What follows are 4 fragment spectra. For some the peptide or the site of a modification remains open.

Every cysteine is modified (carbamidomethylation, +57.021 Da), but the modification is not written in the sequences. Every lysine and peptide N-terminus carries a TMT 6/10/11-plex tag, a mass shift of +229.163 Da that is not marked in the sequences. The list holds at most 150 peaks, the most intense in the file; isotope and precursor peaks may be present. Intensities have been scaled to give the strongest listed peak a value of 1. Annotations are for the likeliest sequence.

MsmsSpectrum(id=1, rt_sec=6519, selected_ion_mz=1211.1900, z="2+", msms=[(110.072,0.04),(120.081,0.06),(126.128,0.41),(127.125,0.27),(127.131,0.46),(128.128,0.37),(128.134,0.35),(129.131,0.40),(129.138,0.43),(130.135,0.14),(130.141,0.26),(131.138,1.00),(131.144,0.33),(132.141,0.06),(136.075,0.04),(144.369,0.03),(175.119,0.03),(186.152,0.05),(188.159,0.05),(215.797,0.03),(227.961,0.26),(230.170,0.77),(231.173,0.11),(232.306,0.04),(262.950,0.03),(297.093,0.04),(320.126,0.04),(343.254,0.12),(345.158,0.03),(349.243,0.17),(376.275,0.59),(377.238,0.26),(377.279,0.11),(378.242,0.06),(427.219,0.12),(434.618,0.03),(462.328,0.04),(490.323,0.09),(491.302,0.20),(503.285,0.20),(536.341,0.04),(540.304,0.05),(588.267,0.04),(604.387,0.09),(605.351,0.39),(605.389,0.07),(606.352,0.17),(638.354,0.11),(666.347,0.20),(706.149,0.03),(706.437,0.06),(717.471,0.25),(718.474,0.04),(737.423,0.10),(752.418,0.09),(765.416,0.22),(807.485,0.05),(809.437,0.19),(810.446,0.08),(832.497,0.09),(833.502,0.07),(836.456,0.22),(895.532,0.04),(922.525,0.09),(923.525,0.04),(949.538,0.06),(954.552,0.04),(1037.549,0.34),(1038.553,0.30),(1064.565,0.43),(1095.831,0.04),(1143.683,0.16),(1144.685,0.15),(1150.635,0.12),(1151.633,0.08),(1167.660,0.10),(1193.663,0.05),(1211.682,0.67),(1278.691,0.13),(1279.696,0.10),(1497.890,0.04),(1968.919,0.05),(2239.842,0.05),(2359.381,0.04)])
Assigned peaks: 131.138: reporter ion, 230.170: tag ion, 376.275: y1, 127.131: reporter ion, 129.138: reporter ion, 126.128: reporter ion, 129.131: reporter ion, 605.351: b3, 128.128: reporter ion, 128.134: reporter ion, 1037.549: b7, 131.144: reporter ion, 1038.553: b7 isotope, 127.125: reporter ion, 377.238: b1, 130.141: reporter ion, 717.471: y4, 491.302: y2, 809.437: b5, 606.352: b3 isotope, 349.243: a1, 1143.683: y8, 1144.685: y8 isotope, 130.135: reporter ion, 1278.691: b9, 427.219: internal-PTID, 1150.635: b8, 377.279: y1 isotope, 231.173: tag ion isotope, 1279.696: b9 isotope, 752.418: b4, 604.387: y3, 832.497: y5, 922.525: b6, 490.323: b2, 1151.633: b8 isotope, 810.446: b5 isotope, 833.502: y5 isotope, 605.389: y3 isotope, 120.081: immonium F, 132.141: reporter ion isotope, 378.242: b1 isotope, 540.304: internal-PTIDL, 320.126: internal-DFG, 718.474: y4 isotope, 462.328: a2, 923.525: b6 isotope
Interpretation: FIDFGLDLQPTIDLIDK
Confidence in the match: 99%
Bond coverage: 14 of 16
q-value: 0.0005
Measured neutral mass: 2420.365 Da

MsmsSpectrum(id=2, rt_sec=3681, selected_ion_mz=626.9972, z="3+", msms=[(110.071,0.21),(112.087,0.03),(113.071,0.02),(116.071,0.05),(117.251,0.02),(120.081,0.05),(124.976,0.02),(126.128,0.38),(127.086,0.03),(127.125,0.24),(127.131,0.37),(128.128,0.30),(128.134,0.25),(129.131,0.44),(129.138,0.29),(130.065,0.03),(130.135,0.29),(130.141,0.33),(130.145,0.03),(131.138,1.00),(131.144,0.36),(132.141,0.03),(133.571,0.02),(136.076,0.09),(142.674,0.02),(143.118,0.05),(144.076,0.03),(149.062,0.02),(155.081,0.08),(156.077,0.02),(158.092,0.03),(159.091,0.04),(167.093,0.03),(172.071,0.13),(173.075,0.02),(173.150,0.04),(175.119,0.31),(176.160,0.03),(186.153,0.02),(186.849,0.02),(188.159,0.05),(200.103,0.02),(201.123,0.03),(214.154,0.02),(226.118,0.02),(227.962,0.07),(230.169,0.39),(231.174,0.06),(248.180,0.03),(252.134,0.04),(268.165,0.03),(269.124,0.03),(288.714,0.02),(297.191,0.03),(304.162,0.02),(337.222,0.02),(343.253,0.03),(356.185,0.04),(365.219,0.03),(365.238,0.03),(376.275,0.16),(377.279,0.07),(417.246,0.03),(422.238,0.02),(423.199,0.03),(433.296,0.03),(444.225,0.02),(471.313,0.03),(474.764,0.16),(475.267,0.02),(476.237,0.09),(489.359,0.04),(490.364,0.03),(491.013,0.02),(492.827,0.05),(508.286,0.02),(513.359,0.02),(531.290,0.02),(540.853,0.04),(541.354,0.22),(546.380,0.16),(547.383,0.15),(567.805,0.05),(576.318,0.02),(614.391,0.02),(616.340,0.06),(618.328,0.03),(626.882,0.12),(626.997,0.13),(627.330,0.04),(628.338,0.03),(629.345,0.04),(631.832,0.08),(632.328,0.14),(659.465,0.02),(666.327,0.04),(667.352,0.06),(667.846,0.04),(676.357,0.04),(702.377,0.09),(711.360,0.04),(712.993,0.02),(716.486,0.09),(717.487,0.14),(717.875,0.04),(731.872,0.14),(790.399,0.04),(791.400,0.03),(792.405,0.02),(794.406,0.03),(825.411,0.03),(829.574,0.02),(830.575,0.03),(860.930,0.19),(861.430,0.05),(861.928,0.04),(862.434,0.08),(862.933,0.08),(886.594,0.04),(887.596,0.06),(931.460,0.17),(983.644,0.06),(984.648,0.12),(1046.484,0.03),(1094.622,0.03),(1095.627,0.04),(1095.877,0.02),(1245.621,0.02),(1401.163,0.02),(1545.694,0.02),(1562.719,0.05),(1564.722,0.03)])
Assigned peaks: 131.138: reporter ion, 129.131: reporter ion, 230.169: tag ion, 126.128: reporter ion, 127.131: reporter ion, 131.144: reporter ion, 130.141: reporter ion, 175.119: y1, 128.128: reporter ion, 129.138: reporter ion, 130.135: reporter ion, 128.134: reporter ion, 127.125: reporter ion, 931.460: y7, 474.764: b4++, 632.328: b6++, 731.872: b8++, 626.997: prec+++, 476.237: b2, 702.377: y9++, 231.174: tag ion isotope, 616.340: y5, 567.805: b5++, 627.330: prec+++ isotope, 159.091: immonium W, 112.087: immonium R-NH3, 130.145: reporter ion, 158.092: y1-NH3, 132.141: reporter ion isotope, 1046.484: y8, 417.246: y3, 475.267: b4++ isotope, 304.162: y2
Interpretation: MDKDWQ(deam)AQIER
Confidence in the match: 75%
Not ruled out: MDKDWQAQ(deam)IER - 20%
Protein: GTP-binding nuclear protein Ran (Ran, Q9VZ23)
Organism: Drosophila melanogaster
Measured neutral mass: 1877.970 Da

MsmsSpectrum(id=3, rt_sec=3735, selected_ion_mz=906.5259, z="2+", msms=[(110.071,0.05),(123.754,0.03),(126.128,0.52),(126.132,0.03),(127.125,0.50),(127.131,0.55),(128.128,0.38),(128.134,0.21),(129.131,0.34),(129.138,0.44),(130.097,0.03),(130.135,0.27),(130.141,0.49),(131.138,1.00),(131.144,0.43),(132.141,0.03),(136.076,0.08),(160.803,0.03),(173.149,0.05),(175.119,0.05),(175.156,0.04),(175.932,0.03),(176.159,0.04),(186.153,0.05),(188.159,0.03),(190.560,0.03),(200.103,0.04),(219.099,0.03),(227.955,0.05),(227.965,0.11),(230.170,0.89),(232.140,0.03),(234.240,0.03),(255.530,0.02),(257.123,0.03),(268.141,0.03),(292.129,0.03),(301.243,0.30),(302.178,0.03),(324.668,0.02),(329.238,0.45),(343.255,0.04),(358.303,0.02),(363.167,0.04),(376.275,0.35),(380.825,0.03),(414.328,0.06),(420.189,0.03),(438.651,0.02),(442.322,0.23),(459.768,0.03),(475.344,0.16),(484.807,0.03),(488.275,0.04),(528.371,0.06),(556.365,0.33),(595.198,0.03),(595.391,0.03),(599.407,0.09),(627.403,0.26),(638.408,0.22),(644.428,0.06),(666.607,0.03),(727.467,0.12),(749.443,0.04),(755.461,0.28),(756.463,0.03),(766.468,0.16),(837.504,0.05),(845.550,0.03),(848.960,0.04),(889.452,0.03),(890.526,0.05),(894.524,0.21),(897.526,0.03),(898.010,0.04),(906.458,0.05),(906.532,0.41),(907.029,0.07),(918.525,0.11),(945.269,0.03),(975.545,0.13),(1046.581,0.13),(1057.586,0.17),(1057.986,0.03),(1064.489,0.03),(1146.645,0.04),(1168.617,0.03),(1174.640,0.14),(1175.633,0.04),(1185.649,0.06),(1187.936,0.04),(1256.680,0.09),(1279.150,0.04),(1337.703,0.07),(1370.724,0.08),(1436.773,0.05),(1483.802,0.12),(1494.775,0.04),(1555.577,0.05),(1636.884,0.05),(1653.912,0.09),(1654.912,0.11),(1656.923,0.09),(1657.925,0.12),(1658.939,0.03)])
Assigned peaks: 131.138: reporter ion, 230.170: tag ion, 127.131: reporter ion, 126.128: reporter ion, 127.125: reporter ion, 130.141: reporter ion, 329.238: b1, 129.138: reporter ion, 131.144: reporter ion, 128.128: reporter ion, 376.275: y1, 129.131: reporter ion, 556.365: b3, 301.243: a1, 755.461: b5, 130.135: reporter ion, 627.403: b4, 442.322: b2, 638.408: y3, 894.524: y6, 128.134: reporter ion, 1057.586: y7, 475.344: y2, 766.468: y4, 1174.640: b9, 1046.581: b8, 975.545: b7, 1483.802: y11, 727.467: a5, 918.525: b6, 599.407: a4, 1256.680: y9, 1370.724: y10, 136.076: immonium Y, 1337.703: b10, 1185.649: y8, 528.371: a3, 414.328: a2, 837.504: y5, 890.526: a6, 1436.773: b11, 749.443: y4-NH3, 898.010: prec-NH3++, 1146.645: a9, 200.103: internal-AQ, 363.167: internal-AQY, 1175.633: b9 isotope, 126.132: reporter ion, 257.123: internal-GAQ, 132.141: reporter ion isotope, 756.463: b5 isotope, 897.526: prec-H2O++, 1168.617: y8-NH3, 420.189: internal-AQYG, 292.129: internal-QY
Interpretation: VLNAQYGAQYVK
Confidence in the match: 99%
Bond coverage: 11 of 11
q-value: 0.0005
Protein: Apolipophorins (apolpp, Q9V496)
Organism: Drosophila melanogaster
Measured neutral mass: 1811.037 Da

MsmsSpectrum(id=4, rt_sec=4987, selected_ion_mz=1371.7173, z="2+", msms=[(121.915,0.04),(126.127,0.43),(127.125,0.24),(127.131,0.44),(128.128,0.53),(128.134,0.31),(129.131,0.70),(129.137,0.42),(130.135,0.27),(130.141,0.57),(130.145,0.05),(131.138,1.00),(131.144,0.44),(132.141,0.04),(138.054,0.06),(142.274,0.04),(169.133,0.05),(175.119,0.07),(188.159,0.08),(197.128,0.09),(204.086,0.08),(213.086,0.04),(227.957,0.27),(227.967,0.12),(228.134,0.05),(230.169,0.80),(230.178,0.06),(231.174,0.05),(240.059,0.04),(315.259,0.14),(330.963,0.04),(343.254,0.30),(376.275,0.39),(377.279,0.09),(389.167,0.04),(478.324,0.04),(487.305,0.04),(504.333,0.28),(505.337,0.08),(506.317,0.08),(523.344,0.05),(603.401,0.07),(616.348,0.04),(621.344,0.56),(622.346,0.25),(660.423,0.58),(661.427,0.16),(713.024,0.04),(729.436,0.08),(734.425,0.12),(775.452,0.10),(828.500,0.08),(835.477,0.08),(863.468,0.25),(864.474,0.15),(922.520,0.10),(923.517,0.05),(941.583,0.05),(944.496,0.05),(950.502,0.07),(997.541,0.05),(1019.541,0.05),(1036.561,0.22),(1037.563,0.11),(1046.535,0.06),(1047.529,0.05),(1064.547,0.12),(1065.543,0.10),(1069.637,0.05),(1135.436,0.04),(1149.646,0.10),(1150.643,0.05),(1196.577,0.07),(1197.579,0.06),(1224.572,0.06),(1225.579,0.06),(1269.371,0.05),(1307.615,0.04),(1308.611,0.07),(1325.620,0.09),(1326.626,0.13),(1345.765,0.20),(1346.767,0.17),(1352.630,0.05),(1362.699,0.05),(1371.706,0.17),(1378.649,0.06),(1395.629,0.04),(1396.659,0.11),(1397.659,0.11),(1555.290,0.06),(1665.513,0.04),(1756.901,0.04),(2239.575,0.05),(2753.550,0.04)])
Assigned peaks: 131.138: reporter ion, 230.169: tag ion, 129.131: reporter ion, 660.423: y4, 130.141: reporter ion, 621.344: b3, 128.128: reporter ion, 131.144: reporter ion, 127.131: reporter ion, 126.127: reporter ion, 129.137: reporter ion, 376.275: y1, 128.134: reporter ion, 343.254: b1, 504.333: y2, 130.135: reporter ion, 622.346: b3 isotope, 863.468: b5, 127.125: reporter ion, 1036.561: y7, 1345.765: y10, 1346.767: y10 isotope, 661.427: y4 isotope, 864.474: b5 isotope, 315.259: a1, 1326.626: b9 isotope, 1064.547: b7, 734.425: b4, 1037.563: y7 isotope, 1396.659: b10, 1397.659: b10 isotope, 775.452: y5, 922.520: y6, 1149.646: y8, 1065.543: b7 isotope, 1325.620: b9, 377.279: y1 isotope, 197.128: internal-PV, 506.317: b2, 505.337: y2 isotope, 835.477: a5, 950.502: b6, 1308.611: b9-H2O isotope, 1196.577: a8, 603.401: y3, 1197.579: a8 isotope, 1224.572: b8, 1225.579: b8 isotope, 1046.535: b7-H2O, 1378.649: b10-H2O, 1019.541: y7-NH3, 130.145: reporter ion, 231.174: tag ion isotope, 228.134: internal-IN, 1362.699: prec-NH3++, 923.517: y6 isotope, 1150.643: y8 isotope, 169.133: internal-PV-CO, 487.305: y2-NH3, 478.324: a2, 1307.615: b9-H2O, 132.141: reporter ion isotope
Interpretation: LYDLESNCTAPVINFDGVQK as its M+1 isotope
Confidence in the match: 99%
Bond coverage: 18 of 19
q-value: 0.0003
Protein: Protein LST8 homolog (Lst8, Q9W328)
Organism: Drosophila melanogaster
Measured neutral mass: 2741.420 Da (M+1 peak)

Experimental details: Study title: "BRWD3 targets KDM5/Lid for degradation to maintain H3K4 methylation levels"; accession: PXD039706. Origin (species): Drosophila melanogaster. 18-24 h embryos lysed in NP40 buffer; anti-HA magnetic bead IP; methanol/chloroform precipitation, trypsin digestion, TMT10plex labelling, pooled; MudPIT (C18/SCX) nanoLC-MS/MS with data-dependent HCD on Orbitrap. Enzyme: trypsin. Fragmentation: HCD; instrument: Orbitrap Fusion.